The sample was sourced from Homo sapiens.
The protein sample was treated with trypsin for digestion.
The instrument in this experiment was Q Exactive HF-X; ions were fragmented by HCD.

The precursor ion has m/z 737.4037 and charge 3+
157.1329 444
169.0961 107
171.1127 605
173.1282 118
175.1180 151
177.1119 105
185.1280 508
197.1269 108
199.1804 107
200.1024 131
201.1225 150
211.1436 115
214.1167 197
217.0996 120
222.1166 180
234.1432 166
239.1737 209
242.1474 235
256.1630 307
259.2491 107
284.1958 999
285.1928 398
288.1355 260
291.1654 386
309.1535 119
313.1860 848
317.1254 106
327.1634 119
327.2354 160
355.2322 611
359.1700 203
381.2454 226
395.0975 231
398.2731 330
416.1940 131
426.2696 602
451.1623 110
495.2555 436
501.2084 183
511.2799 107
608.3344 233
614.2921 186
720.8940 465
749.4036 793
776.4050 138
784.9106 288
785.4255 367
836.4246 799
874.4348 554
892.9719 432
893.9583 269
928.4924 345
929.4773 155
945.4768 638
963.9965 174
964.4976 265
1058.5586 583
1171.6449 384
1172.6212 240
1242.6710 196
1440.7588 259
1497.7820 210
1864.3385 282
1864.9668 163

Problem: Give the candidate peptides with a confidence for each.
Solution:
* GLIAAICAGPTALLAHEIGFGSK [confident]

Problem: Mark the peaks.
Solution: 157.13 (internal IA-CO) | 171.11 (b2) | 185.13 (internal IA) | 217.10 (internal IC) | 234.14 (y2) | 256.16 (internal IAA) | 284.20 (b3) | 288.14 (internal AIC) | 291.17 (y3) | 327.16 (internal AGPT) | 327.24 (a4) | 355.23 (b4) | 398.27 (a5) | 426.27 (b5) | 495.26 (y5) | 608.33 (y6) | 720.89 (y14(2+)) | 749.40 (y15(2+)) | 776.41 (y16-NH3(2+)) | 784.91 (y16(2+)) | 836.42 (y17(2+)) | 874.43 (y8) | 892.97 (y18(2+)) | 928.49 (y19(2+)) | 945.48 (y9) | 964.00 (y20(2+)) | 964.50 (y20(2+) 13C) | 1058.56 (y10) | 1171.64 (y11) | 1242.67 (y12) | 1440.76 (y14) | 1497.78 (y15)

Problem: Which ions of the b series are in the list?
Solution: b2, b3, b4 and b5.

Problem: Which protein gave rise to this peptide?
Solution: Parkinson disease protein 7 (PARK7, Q99497), residues 100 to 122.